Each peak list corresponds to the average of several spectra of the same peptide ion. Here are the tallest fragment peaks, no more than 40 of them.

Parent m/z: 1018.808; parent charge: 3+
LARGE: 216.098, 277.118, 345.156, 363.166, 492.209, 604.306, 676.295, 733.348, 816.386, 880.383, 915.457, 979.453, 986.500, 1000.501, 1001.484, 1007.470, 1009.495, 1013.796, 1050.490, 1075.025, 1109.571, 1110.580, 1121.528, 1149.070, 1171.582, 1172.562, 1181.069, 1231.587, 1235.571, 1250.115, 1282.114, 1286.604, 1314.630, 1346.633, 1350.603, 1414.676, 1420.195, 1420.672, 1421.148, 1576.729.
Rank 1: NTFETTPDHVLSAYKDNAAVM[+15.9949]EGSEVGR (confidence 99%)
Molecular formula: C129H200N36O48S
Bond coverage: 15 of 27
From protein: Phosphoribosylformylglycinamidine synthase (purL, P15254)
Location: 243-270
Fragment matches:
216.098	b2
277.118	int. FE
345.156	b3-H2O
363.166	b3
492.209	b4
604.306	y6
676.295	b6-H2O
733.348	y7
816.386	y8-CH4SO
880.383	y8
915.457	y9-CH4SO
979.453	y9
986.500	y10-CH4SO
1050.490	y10
1075.025	y20 2+
1121.528	y11
1149.070	y22-CH4SO 2+
1171.582	y12-CH4SO
1181.069	y22 2+
1231.587	y23 2+
1235.571	y12
1250.115	y24-CH4SO 2+
1282.114	y24 2+
1286.604	y13-CH4SO
1314.630	y25-CH4SO 2+
1346.633	y25 2+
1350.603	y13
1576.729	b14

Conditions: The specimen is from Escherichia coli. Ions fragmented via HCD.